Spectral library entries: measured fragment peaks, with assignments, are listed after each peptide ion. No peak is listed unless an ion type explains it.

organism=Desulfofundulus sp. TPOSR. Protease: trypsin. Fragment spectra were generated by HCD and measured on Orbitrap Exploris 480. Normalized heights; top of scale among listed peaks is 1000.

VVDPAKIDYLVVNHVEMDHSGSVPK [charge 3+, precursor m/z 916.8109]
110.071:238 imm. H
129.103:299 y1-H2O
171.150:332 a2
199.145:198 b2
226.157:139 y2-H2O
244.167:1000 y2
297.194:132 int(PAK)
314.174:166 b3
661.819:105 y12^2
711.386:169 y7
782.436:104 b14^2
812.428:504 y22^3
850.766:206 y23^3
910.802:146 precursor-H2O^3
911.135:367 precursor-NH3^3
1013.496:160 y18^2
1070.042:263 y19^2
1086.499:348 y10
1114.623:127 b10
1134.087:109 y20^2
1185.557:221 y11
1195.105:108 b22-NH3^2
1213.691:117 b11
1218.123:163 y22^2
1218.626:281 y22^2 isotope
1244.628:193 b23-NH3^2
1253.125:161 b23^2
1275.649:175 y23^2
1436.672:115 y13
Confidence in the match: near certain, 99%

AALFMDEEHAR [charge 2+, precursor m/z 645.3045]
110.072:130 imm. H
115.088:92 a2
120.081:204 imm. F
143.082:157 b2
175.119:207 y1
256.167:432 b3
383.218:116 y3
512.260:103 y4
517.723:239 y8^2
574.267:133 y9^2
641.304:233 y5
756.330:600 y6
887.373:1000 y7
1034.442:856 y8
Confidence in the match: near certain, 99%

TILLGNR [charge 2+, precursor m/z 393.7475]
158.093:53 y1-NH3
175.119:200 y1
187.145:833 a2
215.140:226 b2
328.225:51 b3
346.184:149 y3
459.269:287 y4
572.354:1000 y5
Confidence in the match: very likely, 90%

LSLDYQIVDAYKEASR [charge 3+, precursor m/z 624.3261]
101.072:111 imm. Q
136.076:400 imm. Y
173.129:698 a2
175.120:115 y1
183.114:99 b2-H2O
201.124:573 b2
229.120:95 int(LD)
292.130:223 int(YQ)
316.152:216 int(SLD)
407.159:241 int(DYQ)
462.233:175 y4
470.235:99 y8^2
519.764:177 y9^2
576.310:353 y10^2
590.330:199 y5
631.329:167 y11-H2O^2
631.824:309 y11-NH3^2
640.339:254 y11^2
720.361:97 b6
721.870:512 y12^2
753.390:246 y6
779.384:568 y13^2
824.434:315 y7
835.926:341 y14^2
879.444:536 y15^2
939.460:707 y8
1038.524:1000 y9
1151.614:539 y10
1279.678:135 y11
Confidence in the match: near certain, 99%